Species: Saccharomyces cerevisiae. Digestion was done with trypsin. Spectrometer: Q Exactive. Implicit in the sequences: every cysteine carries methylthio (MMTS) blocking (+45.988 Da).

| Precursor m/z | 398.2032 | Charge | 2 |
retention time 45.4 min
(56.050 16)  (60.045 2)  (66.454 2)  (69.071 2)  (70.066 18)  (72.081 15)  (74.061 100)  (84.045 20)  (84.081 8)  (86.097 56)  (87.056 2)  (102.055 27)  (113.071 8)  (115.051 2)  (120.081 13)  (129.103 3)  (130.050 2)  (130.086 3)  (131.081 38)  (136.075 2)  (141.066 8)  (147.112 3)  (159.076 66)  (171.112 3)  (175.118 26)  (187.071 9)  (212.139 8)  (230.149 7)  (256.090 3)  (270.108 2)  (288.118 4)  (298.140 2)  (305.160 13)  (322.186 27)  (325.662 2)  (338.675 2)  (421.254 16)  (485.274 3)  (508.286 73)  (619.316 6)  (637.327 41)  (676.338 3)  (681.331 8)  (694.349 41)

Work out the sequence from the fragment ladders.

With a charge of 2+, the precursor at m/z 398.2032 amounts to 794.392 Da as a neutral molecule.

y ladder (C-terminus first), start = water + proton (19.018):
y1 175.118: +156.100 = R
y2 322.186: +147.068 = F
y3 421.254: +99.068 = V
y4 508.286: +87.032 = S
y5 637.327: +129.041 = E
y6 694.349: +57.022 = G
From the final y ion to the whole peptide (MH+): 101.05 = T

From a start of one proton (1.007), the b ions read from the N-terminal end:
b2 159.076: +158.069 = a gap consistent with A + S, or G + T
b3 288.118: +129.042 = E

Record: peptide TGESVFR, matched; mass 794.392 Da, calculated.

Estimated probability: 99%
Peak labels: 175.12: y1; 322.19: y2; 421.25: y3; 508.29: y4; 637.33: y5; 694.35: y6; 159.08: b2; 288.12: b3; 305.16: y2-NH3; 619.32: y5-H2O; 676.34: y6-H2O; 338.68: y6-H2O++; 141.07: b2-H2O; 270.11: b3-H2O; 74.06: a1; 131.08: a2; 187.07: internal GE; 60.05: imm. S; 72.08: imm. V; 84.05: imm. E-H2O; 102.06: imm. E; 120.08: imm. F